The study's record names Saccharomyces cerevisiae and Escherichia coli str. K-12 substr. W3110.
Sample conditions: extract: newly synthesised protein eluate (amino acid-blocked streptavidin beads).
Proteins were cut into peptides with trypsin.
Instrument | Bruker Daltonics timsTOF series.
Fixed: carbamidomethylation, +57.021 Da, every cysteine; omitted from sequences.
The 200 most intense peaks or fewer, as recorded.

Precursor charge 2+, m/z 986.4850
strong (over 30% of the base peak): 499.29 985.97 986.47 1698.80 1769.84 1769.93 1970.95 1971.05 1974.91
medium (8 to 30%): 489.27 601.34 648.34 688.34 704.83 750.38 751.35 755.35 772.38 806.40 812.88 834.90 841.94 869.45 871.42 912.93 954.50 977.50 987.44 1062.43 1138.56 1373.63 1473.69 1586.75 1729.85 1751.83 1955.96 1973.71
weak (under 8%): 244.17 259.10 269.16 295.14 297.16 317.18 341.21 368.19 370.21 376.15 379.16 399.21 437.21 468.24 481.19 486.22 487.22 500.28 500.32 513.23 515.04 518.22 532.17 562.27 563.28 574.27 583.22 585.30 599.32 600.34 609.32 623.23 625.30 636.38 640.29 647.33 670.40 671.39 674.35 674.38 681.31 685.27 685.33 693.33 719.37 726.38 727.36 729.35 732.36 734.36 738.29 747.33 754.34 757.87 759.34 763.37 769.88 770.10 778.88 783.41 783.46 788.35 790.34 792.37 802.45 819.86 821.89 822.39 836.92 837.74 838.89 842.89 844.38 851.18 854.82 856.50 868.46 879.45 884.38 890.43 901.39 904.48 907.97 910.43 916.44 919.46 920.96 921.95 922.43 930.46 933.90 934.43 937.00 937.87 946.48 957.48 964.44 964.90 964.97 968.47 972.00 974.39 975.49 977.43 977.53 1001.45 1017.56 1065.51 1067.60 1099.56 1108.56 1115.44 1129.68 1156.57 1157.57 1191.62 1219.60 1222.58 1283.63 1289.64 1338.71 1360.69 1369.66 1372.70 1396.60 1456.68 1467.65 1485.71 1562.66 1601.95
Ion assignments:
- y6, 499.29
- y7 +T, 600.34
- y12, 1222.58
- y13 +F, 1369.66
- y13 2+, 685.33
- b4, 489.27
- b6 +NF, 750.38
- b9 +DKY, 1156.57
- b12 +TDT, 1473.69
- b15 +PAG, 1698.80
- b16 +A, 1769.84
- b5-H2O, 585.30
- b6-H2O, 732.36
- b8-H2O, 975.49
- b9-H2O, 1138.56
- b12-NH3, 1456.68
- b14-NH3 2+, 812.88
- b16-H2O, 1751.83
- PAGAA internal, 368.19
- YTDT internal, 481.19
- b9 isotope, 1157.57
Suggested sequence: LFIDNFDKYTDTPAGAAL (very likely, 85%); alternatively anything else (long shot, 15%)
Modified residues: none; Elemental formula: C91H134N20O29; Calculated mass: 1970.9626 Da; Precursor mass error: -3.6 ppm; Matched intensity: 19%; Bond coverage: 8 of 17; Protein: Phosphoenolpyruvate carboxykinase (ATP) (pckA, Q8X733); Location: 516-533; Observed mass: 1970.955 Da; Residues whose order the peaks leave open: L1-D4, D7-Y9, T10-D11, P13-G15, A17-L18